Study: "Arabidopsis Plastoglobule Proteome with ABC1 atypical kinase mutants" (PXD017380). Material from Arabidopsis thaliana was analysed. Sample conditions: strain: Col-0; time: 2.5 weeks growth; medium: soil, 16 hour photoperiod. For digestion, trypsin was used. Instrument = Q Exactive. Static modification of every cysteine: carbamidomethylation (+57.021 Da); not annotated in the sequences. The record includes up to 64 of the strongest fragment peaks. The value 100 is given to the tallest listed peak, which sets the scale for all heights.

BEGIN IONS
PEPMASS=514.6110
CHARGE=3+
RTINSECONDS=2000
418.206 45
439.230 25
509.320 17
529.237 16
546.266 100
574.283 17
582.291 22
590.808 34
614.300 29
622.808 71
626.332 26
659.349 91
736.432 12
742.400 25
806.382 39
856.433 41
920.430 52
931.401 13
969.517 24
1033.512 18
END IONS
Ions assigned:
546.27	y4
659.35	y5
622.81	y10²⁺
920.43	y7
418.21	y3
856.43	y7-CH4SO
806.38	y6
590.81	y10-CH4SO²⁺
614.30	y10-NH3²⁺
439.23	int. PNLN
969.52	y8-CH4SO
1033.51	y8
574.28	y9²⁺
529.24	y4-NH3
736.43	b7
Putative peptide: LLAPNLNM(ox)LQDQR [very high, 99%]
Modifications: oxidation on M8
Calculated monoisotopic mass: 1540.8032 Da
Precursor mass error: +5.2 ppm
Backbone bonds with an ion: 8 of 12
Observed mass: 1540.811 Da
Order not fixed by the main ion series: L1-A3, D11-R13